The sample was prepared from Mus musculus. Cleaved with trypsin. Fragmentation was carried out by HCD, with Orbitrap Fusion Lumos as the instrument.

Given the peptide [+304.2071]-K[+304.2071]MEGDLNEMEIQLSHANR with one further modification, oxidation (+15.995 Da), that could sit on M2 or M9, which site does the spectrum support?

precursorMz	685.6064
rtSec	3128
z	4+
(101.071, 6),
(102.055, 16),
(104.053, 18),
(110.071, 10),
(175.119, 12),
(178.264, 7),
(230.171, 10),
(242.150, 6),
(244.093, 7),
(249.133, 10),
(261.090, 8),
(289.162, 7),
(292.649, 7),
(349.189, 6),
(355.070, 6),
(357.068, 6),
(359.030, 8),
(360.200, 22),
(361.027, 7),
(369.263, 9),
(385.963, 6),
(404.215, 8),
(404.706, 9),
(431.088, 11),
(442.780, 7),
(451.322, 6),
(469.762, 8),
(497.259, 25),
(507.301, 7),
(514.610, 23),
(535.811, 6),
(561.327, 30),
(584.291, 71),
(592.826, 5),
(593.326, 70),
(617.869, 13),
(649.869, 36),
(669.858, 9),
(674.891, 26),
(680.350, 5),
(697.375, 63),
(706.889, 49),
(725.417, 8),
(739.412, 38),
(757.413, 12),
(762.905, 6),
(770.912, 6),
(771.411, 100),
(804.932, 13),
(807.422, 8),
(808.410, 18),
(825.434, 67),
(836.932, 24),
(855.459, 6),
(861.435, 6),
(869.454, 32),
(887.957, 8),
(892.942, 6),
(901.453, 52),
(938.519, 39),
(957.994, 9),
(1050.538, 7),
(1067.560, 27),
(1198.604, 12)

Site: M2. Peptide: [+304.2071]-K[+304.2071]M[+15.9949]EGDLNEMEIQLSHANR. Take b5(2+) at 593.326, b7(2+) at 706.889 and b8(2+) at 771.411: this evidence fits M2 and not M9.

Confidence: very high, 99%
Peak assignments:
mz,ion
175.119,y1
289.162,y2
360.200,y3
497.259,y4
249.133,y4(2+)
584.291,y5
292.649,y5(2+)
697.375,y6
349.189,y6(2+)
825.434,y7
938.519,y8
469.762,y8(2+)
1067.560,y9
1198.604,y10
369.263,b1(2+)
442.780,b2(2+)
507.301,b3(2+)
535.811,b4(2+)
593.326,b5(2+)
649.869,b6(2+)
706.889,b7(2+)
771.411,b8(2+)
836.932,b9(2+)
901.453,b10(2+)
957.994,b11(2+)
680.350,y6-NH3
807.422,y7-H2O
808.410,y7-NH3
404.215,y7-H2O(2+)
404.706,y7-NH3(2+)
1050.538,y9-NH3
762.905,b8-NH3(2+)
892.942,b10-NH3(2+)
242.150,int. IQ
244.093,int. NE
261.090,int. EM
101.071,imm. Q
102.055,imm. E
104.053,imm. M
110.071,imm. H